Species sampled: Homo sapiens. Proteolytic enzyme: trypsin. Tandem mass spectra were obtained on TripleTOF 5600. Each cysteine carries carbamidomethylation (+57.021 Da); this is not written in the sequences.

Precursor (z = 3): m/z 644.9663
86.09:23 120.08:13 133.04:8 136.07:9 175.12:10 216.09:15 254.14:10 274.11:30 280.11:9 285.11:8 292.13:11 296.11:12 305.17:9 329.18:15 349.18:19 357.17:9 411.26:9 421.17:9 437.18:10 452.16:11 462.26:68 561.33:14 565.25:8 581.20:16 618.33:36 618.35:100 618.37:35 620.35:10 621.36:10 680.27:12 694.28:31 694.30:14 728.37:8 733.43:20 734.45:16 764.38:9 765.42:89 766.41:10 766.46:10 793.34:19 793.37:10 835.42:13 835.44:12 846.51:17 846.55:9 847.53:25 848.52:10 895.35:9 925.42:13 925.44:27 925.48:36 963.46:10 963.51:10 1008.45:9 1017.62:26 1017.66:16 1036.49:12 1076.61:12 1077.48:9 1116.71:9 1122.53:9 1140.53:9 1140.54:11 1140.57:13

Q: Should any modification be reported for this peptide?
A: None.

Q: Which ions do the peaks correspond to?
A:
- y1, 175.12
- b2, 274.11
- y3, 349.18
- int QEV, 357.17
- int YQE, 421.17
- b3, 437.18
- int CYQ, 452.16
- y4, 462.26
- y5, 561.33
- b4, 565.25
- int CYQE, 581.20
- y6, 618.35
- b5, 694.28
- y7, 765.42
- b6, 793.34
- y8, 925.44
- b8, 1008.45
- y9-NH3, 1036.49
- y10-H2O, 1122.53
- y10, 1140.54

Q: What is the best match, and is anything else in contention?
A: ICYQEVSQCFGVLSSR - almost certain, 99%

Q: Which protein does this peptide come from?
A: DNA damage-binding protein 1 (DDB1, Q16531), residues 724 to 739.

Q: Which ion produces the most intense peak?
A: The peak at m/z 618.35 is the ion y6, which here means the last 6 residues (GVLSSR), charge 1+.

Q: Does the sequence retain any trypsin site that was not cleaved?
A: It has none.